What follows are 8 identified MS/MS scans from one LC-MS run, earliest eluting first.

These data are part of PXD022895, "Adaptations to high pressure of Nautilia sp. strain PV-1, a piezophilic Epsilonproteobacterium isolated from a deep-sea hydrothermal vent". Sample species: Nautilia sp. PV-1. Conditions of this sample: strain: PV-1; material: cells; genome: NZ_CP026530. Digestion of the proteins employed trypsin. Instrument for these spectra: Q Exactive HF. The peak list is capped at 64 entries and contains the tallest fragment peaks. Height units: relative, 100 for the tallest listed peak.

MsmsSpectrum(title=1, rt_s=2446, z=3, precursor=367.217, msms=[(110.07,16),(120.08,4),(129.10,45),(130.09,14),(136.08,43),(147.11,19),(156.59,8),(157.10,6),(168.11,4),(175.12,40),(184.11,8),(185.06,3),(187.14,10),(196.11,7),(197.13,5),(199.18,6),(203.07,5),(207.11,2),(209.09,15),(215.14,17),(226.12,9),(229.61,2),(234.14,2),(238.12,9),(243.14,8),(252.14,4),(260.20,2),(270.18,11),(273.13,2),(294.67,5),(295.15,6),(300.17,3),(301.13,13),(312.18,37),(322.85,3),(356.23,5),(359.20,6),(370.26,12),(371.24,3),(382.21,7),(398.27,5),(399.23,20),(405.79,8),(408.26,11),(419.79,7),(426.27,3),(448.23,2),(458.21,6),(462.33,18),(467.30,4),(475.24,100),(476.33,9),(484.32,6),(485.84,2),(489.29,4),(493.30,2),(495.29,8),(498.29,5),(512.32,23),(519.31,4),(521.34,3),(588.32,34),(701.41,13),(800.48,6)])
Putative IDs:
* NKGVLIYHR (very high)
Chemical formula: C50H82N16O12
Monoisotopic mass: 1098.6298 Da
Explained intensity: 68%
Protein match: Large ribosomal subunit protein bL25 (rplY, B9LA47)
Protein positions: 113-121
Assignments:
imm H 110.07
GV-CO internal 129.10
imm Y 136.08
y2(2+) 156.59
GV internal 157.10
y1 175.12
b2-NH3 226.12
y3-NH3(2+) 229.61
y3(2+) 238.12
b2 243.14
GVL internal 270.18
YH-CO internal 273.13
y4(2+) 294.67
y2-NH3 295.15
b3 300.17
YH internal 301.13
y2 312.18
a4 371.24
b4-NH3 382.21
KGVL internal 398.27
b4 399.23
y3-NH3 458.21
y3 475.24
a5 484.32
y8(2+) 493.30
b5-NH3 495.29
b5 512.32
y4 588.32
y5 701.41
y6 800.48

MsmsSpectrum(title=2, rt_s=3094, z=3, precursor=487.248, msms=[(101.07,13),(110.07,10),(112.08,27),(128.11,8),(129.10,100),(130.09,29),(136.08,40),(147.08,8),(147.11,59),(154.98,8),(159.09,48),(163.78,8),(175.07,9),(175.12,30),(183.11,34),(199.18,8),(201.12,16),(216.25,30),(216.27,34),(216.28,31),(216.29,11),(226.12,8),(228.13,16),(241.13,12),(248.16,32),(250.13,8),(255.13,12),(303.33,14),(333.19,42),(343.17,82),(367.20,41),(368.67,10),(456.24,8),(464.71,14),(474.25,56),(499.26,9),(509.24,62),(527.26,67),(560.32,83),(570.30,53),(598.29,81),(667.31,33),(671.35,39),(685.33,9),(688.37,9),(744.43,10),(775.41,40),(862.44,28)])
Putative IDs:
* RGEPSASSQGGLWK (very high)
Chemical formula: C62H98N20O21
Monoisotopic mass: 1458.7215 Da
Explained intensity: 65%
Protein match: NADH-ubiquinone oxidoreductase 20 kDa subunit (NAMH_1422, B9L626)
Protein positions: 140-153
Assignments:
imm Q 101.07
y1-H2O 129.10
y1-NH3 130.09
SS-CO internal 147.08
y1 147.11
imm W 159.09
SS internal 175.07
GGL internal 228.13
b5-H2O(2+) 255.13
y2 333.19
b3 343.17
a5 499.26
b5-H2O 509.24
b5 527.26
y5 560.32
a6 570.30
b6 598.29
b7-H2O 667.31
y6-NH3 671.35
b7 685.33
y6 688.37
y7 775.41
y8 862.44

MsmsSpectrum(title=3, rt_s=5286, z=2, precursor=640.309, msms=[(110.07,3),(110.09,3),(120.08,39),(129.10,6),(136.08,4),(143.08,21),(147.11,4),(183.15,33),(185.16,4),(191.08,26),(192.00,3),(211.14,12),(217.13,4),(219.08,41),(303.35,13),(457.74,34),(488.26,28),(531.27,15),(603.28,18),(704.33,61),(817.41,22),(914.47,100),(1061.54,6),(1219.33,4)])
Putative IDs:
* SMFPITDAQNR (very high)
Chemical formula: C54H86N16O18S
Monoisotopic mass: 1278.6027 Da
Explained intensity: 87%
Protein match: DNA-directed RNA polymerase subunit beta (rpoB, B9L7J6)
Protein positions: 55-65
Assignments:
imm F 120.08
PI-CO internal 183.15
a2 191.08
PI internal 211.14
b2 219.08
y8(2+) 457.74
y4 488.26
y9(2+) 531.27
y5 603.28
y6 704.33
y7 817.41
y8 914.47
y9 1061.54

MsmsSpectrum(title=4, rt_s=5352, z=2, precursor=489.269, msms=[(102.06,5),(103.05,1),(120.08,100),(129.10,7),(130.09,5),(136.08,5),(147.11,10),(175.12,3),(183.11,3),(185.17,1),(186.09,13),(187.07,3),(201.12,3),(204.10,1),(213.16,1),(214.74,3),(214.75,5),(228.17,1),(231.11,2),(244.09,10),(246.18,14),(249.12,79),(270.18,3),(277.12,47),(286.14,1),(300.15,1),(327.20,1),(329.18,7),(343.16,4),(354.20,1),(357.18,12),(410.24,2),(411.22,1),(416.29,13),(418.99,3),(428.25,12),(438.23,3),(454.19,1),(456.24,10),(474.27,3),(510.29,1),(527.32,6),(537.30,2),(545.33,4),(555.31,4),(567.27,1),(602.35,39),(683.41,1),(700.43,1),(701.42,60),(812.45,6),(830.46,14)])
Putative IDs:
* FEVGEGLVK (very high)
Chemical formula: C45H72N10O14
Monoisotopic mass: 976.5229 Da
Explained intensity: 83%
Protein match: Elongation factor Ts (tsf, B9L8B2)
Protein positions: 285-293
Assignments:
imm E 102.06
imm F 120.08
y1-H2O 129.10
y1-NH3 130.09
y1 147.11
LV-CO internal 185.17
GE internal 187.07
LV internal 213.16
y2-H2O 228.17
GEG internal 244.09
y2 246.18
a2 249.12
GLV internal 270.18
b2 277.12
EVG internal 286.14
EGL internal 300.15
VGEG internal 343.16
GEGL internal 357.18
y4 416.29
y5-H2O 527.32
y5 545.33
y6 602.35
y7-H2O 683.41
y7 701.42
y8-H2O 812.45
y8 830.46

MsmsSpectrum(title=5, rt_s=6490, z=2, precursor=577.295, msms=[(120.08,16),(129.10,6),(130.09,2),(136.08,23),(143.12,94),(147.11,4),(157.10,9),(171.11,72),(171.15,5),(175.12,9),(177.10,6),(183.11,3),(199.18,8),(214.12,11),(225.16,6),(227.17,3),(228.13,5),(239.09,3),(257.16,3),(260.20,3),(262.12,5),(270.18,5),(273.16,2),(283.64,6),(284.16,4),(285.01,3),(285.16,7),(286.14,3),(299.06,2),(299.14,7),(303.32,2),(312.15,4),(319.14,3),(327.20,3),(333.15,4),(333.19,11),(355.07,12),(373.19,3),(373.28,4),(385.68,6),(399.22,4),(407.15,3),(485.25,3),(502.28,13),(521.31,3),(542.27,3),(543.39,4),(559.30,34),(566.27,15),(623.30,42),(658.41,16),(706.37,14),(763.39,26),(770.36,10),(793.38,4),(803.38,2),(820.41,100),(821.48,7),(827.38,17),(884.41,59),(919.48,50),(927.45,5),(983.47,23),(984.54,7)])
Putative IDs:
* AVVGGFGPFM(+15.99)R (very high)
Chemical formula: C53H80N14O13S
Monoisotopic mass: 1152.5750 Da
Explained intensity: 76%
Protein match: 7-alpha-hydroxysteroid dehydrogenase (NAMH_0962, B9L9Q6)
Protein positions: 96-106
Assignments:
imm F 120.08
VG-CO internal 129.10
a2 143.12
VG internal 157.10
b2 171.11
y1 175.12
VGG internal 214.12
GGF internal 262.12
b3 270.18
y5(2+) 312.15
GGFG internal 319.14
b4 327.20
y6(2+) 385.68
y4-CH4SO 502.28
y5-CH4SO 559.30
y4 566.27
y5 623.30
y6-CH4SO 706.37
y7-CH4SO 763.39
y6 770.36
y8-CH4SO 820.41
y7 827.38
y8 884.41
y9-CH4SO 919.48
y9 983.47

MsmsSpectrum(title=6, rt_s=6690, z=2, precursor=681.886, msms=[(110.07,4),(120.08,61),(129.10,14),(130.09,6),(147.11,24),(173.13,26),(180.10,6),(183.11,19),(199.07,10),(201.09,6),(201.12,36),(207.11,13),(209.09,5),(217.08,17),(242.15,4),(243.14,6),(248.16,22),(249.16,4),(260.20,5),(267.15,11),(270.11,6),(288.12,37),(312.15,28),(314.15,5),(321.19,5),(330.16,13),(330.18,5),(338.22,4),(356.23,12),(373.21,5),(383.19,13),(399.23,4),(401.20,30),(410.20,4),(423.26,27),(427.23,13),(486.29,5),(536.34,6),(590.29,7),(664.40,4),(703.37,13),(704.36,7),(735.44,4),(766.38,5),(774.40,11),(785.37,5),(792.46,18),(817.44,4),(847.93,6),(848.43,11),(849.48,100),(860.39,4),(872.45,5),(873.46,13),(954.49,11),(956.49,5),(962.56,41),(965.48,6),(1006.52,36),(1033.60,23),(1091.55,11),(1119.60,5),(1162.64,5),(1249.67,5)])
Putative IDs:
* LSEALGGAQIYLK (very high)
Chemical formula: C62H103N15O19
Monoisotopic mass: 1361.7555 Da
Explained intensity: 61%
Protein match: Tryptophan synthase beta chain (trpB, B9L5T4)
Protein positions: 72-84
Assignments:
y1-H2O 129.10
y1-NH3 130.09
y1 147.11
a2 173.13
b2-H2O 183.11
SE-H2O internal 199.07
EA internal 201.09
b2 201.12
SE internal 217.08
QI internal 242.15
y2 260.20
SEA-H2O internal 270.11
SEA internal 288.12
b3-H2O 312.15
GGAQ internal 314.15
b3 330.16
a4 373.21
b4-H2O 383.19
b4 401.20
y3 423.26
y4 536.34
y5 664.40
y6 735.44
y7 792.46
y8 849.48
y9 962.56
y10 1033.60
y11 1162.64
y12 1249.67

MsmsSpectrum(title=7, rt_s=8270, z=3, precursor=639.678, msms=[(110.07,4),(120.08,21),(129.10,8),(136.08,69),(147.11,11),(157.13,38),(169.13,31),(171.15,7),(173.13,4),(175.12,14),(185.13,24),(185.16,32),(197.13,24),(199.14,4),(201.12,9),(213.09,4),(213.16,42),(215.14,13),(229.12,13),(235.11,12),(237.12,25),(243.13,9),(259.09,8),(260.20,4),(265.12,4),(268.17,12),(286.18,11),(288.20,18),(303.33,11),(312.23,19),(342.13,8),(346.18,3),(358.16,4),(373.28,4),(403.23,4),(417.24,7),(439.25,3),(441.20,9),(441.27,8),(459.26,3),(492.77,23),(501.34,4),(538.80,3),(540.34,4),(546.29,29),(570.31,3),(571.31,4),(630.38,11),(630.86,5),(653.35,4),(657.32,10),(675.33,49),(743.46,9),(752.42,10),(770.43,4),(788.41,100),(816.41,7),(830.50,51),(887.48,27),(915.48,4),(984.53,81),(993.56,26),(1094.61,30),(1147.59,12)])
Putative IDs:
* VLVVEETYPVIEEEIR (very high)
Chemical formula: C87H141N19O29
Monoisotopic mass: 1916.0143 Da
Explained intensity: 67%
Protein match: Indolepyruvate oxidoreductase subunit IorA (NAMH_0992, B9L9T4)
Protein positions: 286-301
Assignments:
imm Y 136.08
PV-CO internal 169.13
VV-CO internal 171.15
y1 175.12
a2 185.16
PV internal 197.13
VV internal 199.14
VE-CO internal 201.12
b2 213.16
IE-CO internal 215.14
VE internal 229.12
TY-CO internal 237.12
IE internal 243.13
EE internal 259.09
TY internal 265.12
y2 288.20
b3 312.23
VEE internal 358.16
y3 417.24
PVIE internal 439.25
LVVE internal 441.27
y8(2+) 492.77
b5 540.34
y4 546.29
y5-H2O 657.32
y5 675.33
b7-H2O 752.42
b7 770.43
y6 788.41
y7 887.48
b8-H2O 915.48
y8 984.53
y9 1147.59

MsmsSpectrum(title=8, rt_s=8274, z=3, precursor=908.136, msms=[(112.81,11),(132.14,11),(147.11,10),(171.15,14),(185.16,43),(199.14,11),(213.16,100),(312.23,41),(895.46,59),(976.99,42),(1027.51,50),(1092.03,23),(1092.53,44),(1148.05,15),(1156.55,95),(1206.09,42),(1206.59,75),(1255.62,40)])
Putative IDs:
* VLVVEETYPVIEEEIRSENVYGR (high)
Chemical formula: C121H192N30O41
Monoisotopic mass: 2721.3861 Da
Explained intensity: 95%
Protein match: Indolepyruvate oxidoreductase subunit IorA (NAMH_0992, B9L9T4)
Protein positions: 286-308
Assignments:
VV-CO internal 171.15
a2 185.16
VV internal 199.14
b2 213.16
b3 312.23
y15(2+) 895.46
y16(2+) 976.99
y17(2+) 1027.51
y18(2+) 1092.03
y18(2+) M+1 1092.53
y19-NH3(2+) 1148.05
y19(2+) 1156.55
y20(2+) 1206.09
y20(2+) M+1 1206.59
y21(2+) 1255.62